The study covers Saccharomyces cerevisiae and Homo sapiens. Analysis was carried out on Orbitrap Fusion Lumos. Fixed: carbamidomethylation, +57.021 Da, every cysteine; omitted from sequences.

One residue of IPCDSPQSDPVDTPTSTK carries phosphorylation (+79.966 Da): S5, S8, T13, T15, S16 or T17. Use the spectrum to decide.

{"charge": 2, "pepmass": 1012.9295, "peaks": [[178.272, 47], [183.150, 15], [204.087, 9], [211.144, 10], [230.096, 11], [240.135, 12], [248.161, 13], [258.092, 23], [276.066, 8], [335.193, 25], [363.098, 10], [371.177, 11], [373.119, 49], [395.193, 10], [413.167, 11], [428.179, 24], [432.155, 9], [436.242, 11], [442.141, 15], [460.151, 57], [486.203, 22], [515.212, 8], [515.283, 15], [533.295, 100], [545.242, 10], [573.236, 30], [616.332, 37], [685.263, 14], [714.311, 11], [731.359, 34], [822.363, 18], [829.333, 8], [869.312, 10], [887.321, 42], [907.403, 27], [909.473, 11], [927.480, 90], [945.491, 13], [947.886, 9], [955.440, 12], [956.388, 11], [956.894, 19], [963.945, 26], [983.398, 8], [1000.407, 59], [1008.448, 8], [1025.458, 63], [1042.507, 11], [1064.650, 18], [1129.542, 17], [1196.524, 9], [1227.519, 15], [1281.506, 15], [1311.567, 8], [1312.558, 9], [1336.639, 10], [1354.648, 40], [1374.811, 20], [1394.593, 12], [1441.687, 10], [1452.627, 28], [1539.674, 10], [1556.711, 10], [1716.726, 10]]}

Position of the modification: T13. Written out: IPCDSPQSDPVDT(+79.97)PTSTK. What is seen for y4 at 436.242 and y5 at 533.295 fits T13 and does not fit T15. Placement on T13 fits y3 at 335.193, y4 at 436.242 and y5 at 533.295; placement on S16 does not. A modification at T13 accounts for y2 at 248.161, y3 at 335.193 and y5 at 533.295, whereas one at T17 does not.

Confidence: almost certain, 99%
Ions assigned:
  183.150 a2
  211.144 b2
  230.096 int(PC-CO)
  248.161 y2
  258.092 int(PC)
  276.066 int(CD)
  335.193 y3
  363.098 int(CDS)
  371.177 b3
  373.119 int(PCD)
  428.179 int(DSPQ)
  436.242 y4
  460.151 int(PCDS)
  486.203 b4
  515.283 y5-H2O
  533.295 y5
  545.242 a5
  573.236 b5
  616.332 y6-H3PO4
  685.263 int(PCDSPQ)
  714.311 y6
  731.359 y7-H3PO4
  829.333 y7
  907.403 y17-H3PO4++
  927.480 y9-H3PO4
  947.886 y17-NH3++
  956.388 y17++
  956.894 y17++ iso1
  963.945 p-H3PO4++
  1000.407 b9
  1025.458 y9
  1042.507 y10-H3PO4
  1129.542 y11-H3PO4
  1196.524 b11
  1227.519 y11
  1311.567 b12
  1312.558 b12 iso1
  1354.648 y13-H3PO4
  1394.593 b13-H3PO4
  1441.687 y14-H3PO4
  1452.627 y13
  1539.674 y14
  1556.711 y15-H3PO4